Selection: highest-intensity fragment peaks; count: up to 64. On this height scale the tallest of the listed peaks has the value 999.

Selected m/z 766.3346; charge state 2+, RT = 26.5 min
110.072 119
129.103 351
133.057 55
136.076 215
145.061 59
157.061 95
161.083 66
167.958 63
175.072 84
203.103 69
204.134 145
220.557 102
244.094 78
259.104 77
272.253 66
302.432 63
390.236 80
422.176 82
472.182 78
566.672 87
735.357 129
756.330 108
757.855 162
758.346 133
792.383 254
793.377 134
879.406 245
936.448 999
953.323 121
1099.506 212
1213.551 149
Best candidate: SSSGGGYGSGGGGSSSVKG, 99%
Chemical formula: C59H94N20O28 | Precursor error: +0.0 ppm | Matched intensity: 60% | Backbone bonds with an ion: 9 of 18 | Protein match: Keratin, type II cytoskeletal 2 epidermal (KRT2, P35908) | Protein positions: 606-624 | Taxon: Homo sapiens | Precursor neutral mass: 1530.655 Da | Order taken from the database: S3-G4, G11-S15, S16-V17, K18-G19
Explained peaks:
136.076 → imm Y
145.061 → internal SG
157.061 → b2-H2O+
175.072 → b2+
204.134 → y2+
244.094 → b3-H2O+
259.104 → internal SGGG
390.236 → y4+
735.357 → y9+
792.383 → y10+
879.406 → y11+
936.448 → y12+
1099.506 → y13+
1213.551 → y15+

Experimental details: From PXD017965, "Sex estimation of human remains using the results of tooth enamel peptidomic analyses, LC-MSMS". Sample species: Homo sapiens. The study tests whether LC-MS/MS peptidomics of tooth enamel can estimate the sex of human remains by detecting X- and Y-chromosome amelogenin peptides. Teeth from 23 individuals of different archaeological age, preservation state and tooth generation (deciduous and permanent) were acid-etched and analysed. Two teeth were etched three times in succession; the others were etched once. The sample: material: tooth enamel (archaeological remains). Digestion: none; peptides measured without protease treatment. The peptides were measured on Q Exactive.